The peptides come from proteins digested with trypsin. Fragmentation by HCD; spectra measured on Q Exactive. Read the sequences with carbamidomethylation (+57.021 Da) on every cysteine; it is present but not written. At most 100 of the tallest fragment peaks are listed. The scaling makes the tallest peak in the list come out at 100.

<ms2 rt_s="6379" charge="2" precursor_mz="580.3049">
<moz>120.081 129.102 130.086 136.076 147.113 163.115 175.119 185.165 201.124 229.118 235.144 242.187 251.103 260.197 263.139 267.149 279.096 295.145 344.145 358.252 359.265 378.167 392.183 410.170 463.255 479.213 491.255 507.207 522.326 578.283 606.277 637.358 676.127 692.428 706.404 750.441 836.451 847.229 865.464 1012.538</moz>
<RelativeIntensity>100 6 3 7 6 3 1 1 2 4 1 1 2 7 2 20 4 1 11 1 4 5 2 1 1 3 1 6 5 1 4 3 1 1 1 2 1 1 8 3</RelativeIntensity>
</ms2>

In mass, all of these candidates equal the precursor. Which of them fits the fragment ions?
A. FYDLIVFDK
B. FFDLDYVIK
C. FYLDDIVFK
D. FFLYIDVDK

B, sequence FFDLDYVIK.

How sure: confident, 99%
Fragment ions:
120.081 immonium F
129.102 y1-18
130.086 y1-17
136.076 immonium Y
147.113 y1
201.124 int DL-28
229.118 int DL
235.144 int YV-28
242.187 y2-18
251.103 int DY-28
260.197 y2
263.139 int YV
267.149 a2
279.096 int DY
295.145 b2
344.145 int DLD
359.265 y3
378.167 int DYV
392.183 int LDY
410.170 b3
507.207 int DLDY
522.326 y4
637.358 y5
750.441 y6
865.464 y7
1012.538 y8